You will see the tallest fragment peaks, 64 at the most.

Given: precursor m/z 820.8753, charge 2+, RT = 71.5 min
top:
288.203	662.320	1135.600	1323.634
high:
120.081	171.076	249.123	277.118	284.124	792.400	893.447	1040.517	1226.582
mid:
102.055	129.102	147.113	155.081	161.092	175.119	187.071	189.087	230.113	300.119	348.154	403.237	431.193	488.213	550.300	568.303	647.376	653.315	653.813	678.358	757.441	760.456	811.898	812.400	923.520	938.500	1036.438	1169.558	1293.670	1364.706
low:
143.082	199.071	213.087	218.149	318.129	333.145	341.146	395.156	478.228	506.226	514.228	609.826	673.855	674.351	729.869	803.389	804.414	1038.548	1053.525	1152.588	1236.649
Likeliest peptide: TSEPGEFTNQFDIR
ID confidence: probable
Next best: none
Error: -7.2 ppm
Intensity explained: 62%
Backbone bonds with an ion: 11 of 13
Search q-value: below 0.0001
Residues whose order the peaks leave open: T1-S2, F11-D12
Peak assignments: 102.06: immonium E, 120.08: immonium F, 155.08: internal-PG, 161.09: a2, 171.08: b2-18, 175.12: y1, 187.07: internal-GE, 189.09: b2, 249.12: internal-FT, 284.12: internal-EPG, 288.20: y2, 300.12: b3-18, 318.13: b3, 431.19: internal-PGEF, 550.30: y4, 653.32: y11-18^2+, 653.81: y11-17^2+, 662.32: y11^2+, 678.36: y5, 792.40: y6, 893.45: y7, 1040.52: y8, 1169.56: y9, 1226.58: y10, 1323.63: y11
Looks chimeric with: FEAGTPDYIGTTGLAK, charge 2, m/z 820.91; its peaks: 147.11: y1, 218.15: y2, 277.12: b2, 348.15: b3, 506.23: b5, 647.38: y7, 760.46: y8, 923.52: y9, 1038.55: y10, 1135.60: y11, 1236.65: y12, 1293.67: y13, 1364.71: y14

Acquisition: Digestion: trypsin. Spectra were acquired by HCD fragmentation; the instrument was Orbitrap Exploris 480.